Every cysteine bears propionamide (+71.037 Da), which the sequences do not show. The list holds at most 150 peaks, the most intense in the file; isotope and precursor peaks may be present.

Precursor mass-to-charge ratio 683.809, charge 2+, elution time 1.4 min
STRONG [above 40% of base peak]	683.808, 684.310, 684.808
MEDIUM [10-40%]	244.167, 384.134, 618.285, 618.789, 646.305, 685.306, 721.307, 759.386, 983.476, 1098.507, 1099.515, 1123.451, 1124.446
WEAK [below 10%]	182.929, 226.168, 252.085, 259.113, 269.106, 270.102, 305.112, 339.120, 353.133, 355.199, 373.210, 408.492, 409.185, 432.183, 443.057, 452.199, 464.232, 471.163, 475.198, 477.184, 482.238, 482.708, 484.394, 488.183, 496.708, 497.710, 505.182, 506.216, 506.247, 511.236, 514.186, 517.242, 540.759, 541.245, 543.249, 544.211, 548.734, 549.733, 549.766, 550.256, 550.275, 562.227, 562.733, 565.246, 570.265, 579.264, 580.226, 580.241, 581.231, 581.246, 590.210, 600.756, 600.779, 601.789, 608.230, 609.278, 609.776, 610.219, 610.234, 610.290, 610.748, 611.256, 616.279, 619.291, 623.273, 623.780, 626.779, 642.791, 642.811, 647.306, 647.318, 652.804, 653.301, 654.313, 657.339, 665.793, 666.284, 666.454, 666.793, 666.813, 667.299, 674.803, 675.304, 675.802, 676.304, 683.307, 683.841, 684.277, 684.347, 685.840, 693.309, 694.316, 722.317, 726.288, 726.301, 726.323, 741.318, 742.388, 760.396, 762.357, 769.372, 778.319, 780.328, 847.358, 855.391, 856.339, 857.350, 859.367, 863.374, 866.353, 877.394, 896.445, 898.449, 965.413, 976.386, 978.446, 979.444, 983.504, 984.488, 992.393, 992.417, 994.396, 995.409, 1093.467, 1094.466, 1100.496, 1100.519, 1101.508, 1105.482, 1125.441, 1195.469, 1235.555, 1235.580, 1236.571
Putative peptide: MHDSHLGSEEPK (confidence 99%)
Modifications: none; Molecular formula: C56H87N17O21S; Theoretical neutral mass: 1365.5983 Da; Share of listed intensity explained: 78%; Protein: Excitatory amino acid transporter 2 (SLC1A2, P43004); Protein positions: 18-29; Organism: Homo sapiens
Matched peaks: [(244.17, "y2"), (269.11, "b2"), (355.20, "y3-H2O"), (373.21, "y3"), (384.13, "b3"), (471.16, "b4"), (477.18, "internal-HDSH"), (497.71, "b9^2+"), (540.76, "y10-H2O^2+"), (541.25, "y10-NH3^2+"), (549.77, "y10^2+"), (562.23, "b10^2+"), (562.73, "b10^2+ isotope"), (580.23, "a5"), (581.23, "a5 isotope"), (590.21, "b5-H2O"), (608.23, "b5"), (609.28, "y11-H2O^2+"), (609.78, "y11-NH3^2+"), (610.75, "b11^2+"), (618.29, "y11^2+"), (618.79, "y11^2+ isotope"), (619.29, "y11^2+ 2nd isotope"), (646.31, "y6"), (647.31, "y6 isotope"), (674.80, "parent-H2O^2+"), (675.30, "parent-H2O^2+ isotope"), (675.80, "parent-H2O^2+ 2nd isotope"), (676.30, "parent-H2O^2+ 3rd isotope"), (683.81, "parent^2+"), (684.31, "parent^2+ isotope"), (684.81, "parent^2+ 2nd isotope"), (685.31, "parent^2+ 3rd isotope"), (693.31, "a6"), (694.32, "a6 isotope"), (721.31, "b6"), (722.32, "b6 isotope"), (759.39, "y7"), (760.40, "y7 isotope"), (778.32, "b7"), (847.36, "b8-H2O"), (896.45, "y8"), (976.39, "b9-H2O"), (983.48, "y9"), (984.49, "y9 isotope"), (994.40, "b9"), (1098.51, "y10"), (1099.52, "y10 isotope"), (1100.52, "y10 2nd isotope"), (1123.45, "b10"), (1124.45, "b10 isotope"), (1125.44, "b10 2nd isotope"), (1235.56, "y11")]

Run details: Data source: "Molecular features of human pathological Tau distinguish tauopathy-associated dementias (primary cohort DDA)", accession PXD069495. Organism of origin: Homo sapiens. Recorded for this sample: material: cerebral cortex; clinical group: chronic traumatic encephalopathy; extract: sarkosyl-insoluble fraction. The proteins were cleaved with trypsin. The measurements were made on timsTOF Pro.